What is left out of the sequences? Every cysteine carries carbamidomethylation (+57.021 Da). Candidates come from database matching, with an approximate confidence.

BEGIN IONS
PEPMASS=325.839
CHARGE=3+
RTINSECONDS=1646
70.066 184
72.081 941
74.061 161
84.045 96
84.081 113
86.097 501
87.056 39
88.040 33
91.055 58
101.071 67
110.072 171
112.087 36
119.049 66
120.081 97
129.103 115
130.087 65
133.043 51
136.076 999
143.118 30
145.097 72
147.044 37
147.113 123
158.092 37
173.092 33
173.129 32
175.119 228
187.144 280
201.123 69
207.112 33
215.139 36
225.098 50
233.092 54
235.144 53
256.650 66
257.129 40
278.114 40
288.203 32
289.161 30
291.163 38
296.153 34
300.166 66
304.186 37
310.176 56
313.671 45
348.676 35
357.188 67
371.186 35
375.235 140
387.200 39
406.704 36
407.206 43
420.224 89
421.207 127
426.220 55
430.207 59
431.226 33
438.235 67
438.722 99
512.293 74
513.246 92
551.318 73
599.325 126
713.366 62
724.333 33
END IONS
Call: VYNSHSLR
Assignment confidence: confident, 99%
Other possibilities: none found
Calculated monoisotopic mass: 974.4934 Da
Cleavages seen: 7 of 7
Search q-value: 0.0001
Protein: Myoferlin (Myof, Q69ZN7)
Organism: Mus musculus
Measured neutral mass: 974.495 Da
Annotated peaks: 72.08 immonium V, 86.10 immonium L/I, 87.06 immonium N, 110.07 immonium H, 112.09 immonium R-NH3, 136.08 immonium Y, 158.09 y1-NH3+, 173.13 internal SL-CO, 175.12 y1+, 201.12 internal SL, 225.10 internal SH, 235.14 a2+, 256.65 y4++, 278.11 internal YN, 288.20 y2+, 291.16 y5-H2O++, 300.17 y5++, 348.68 y6-NH3++, 357.19 y6++, 375.24 y3+, 430.21 y7-NH3++, 438.72 y7++, 512.29 y4+, 599.33 y5+, 713.37 y6+

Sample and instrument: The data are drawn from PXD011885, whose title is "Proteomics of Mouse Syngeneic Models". Sample from Mus musculus. Ten commonly used mouse syngeneic tumor models were characterised by proteomics, alongside genomics and transcriptomics, to compare them with human tumors for immuno-oncology model selection. Cells grown in vitro and tumors grown in immunocompetent strain-matched mice were split into membrane-enriched and soluble fractions. These runs are membrane fractions, one per model. Lysis in 100 mM sodium carbonate; 20,000 g pellet as membrane fraction solubilised in RIPA; FASP digestion with trypsin/LysC; nano-LC C18 EASY-Spray column on Q Exactive, label-free (LFQ). Sample details: strain: 4T1; tumor type: breast cancer; extract: membrane-enriched fraction. Digested with trypsin. Measured on Q Exactive (HCD).